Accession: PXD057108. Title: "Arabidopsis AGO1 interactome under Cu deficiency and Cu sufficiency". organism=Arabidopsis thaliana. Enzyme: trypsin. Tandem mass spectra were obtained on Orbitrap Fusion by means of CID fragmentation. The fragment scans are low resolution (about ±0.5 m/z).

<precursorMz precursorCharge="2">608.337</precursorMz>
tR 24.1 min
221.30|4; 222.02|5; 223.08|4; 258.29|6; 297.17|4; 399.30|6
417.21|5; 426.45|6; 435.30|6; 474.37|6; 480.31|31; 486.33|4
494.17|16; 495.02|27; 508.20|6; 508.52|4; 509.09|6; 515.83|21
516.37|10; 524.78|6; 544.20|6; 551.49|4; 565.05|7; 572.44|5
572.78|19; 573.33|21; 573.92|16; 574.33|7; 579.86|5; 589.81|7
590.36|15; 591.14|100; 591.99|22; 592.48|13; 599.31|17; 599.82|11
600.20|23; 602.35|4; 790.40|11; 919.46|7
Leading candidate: APQEVTSEVKK, probability 99%
Monoisotopic mass: 1214.6507 Da; Matched intensity: 23%; Cleavages seen: 4 of 10; Measured neutral mass: 1214.659 Da; Order taken from the database: P2-Q3, V5-T6, S7-K11
Annotation: prec-NH3^2 = 600.20, y(10)^2 = 572.78, prec-H2O^2 = 599.31, y(5) = 590.36, y(7) = 790.40, y(8) = 919.46, b(5)-NH3 = 508.20, y(2)-NH3 = 258.29, y(5)-H2O = 572.44, y(4)-NH3 = 486.33, b(3) = 297.17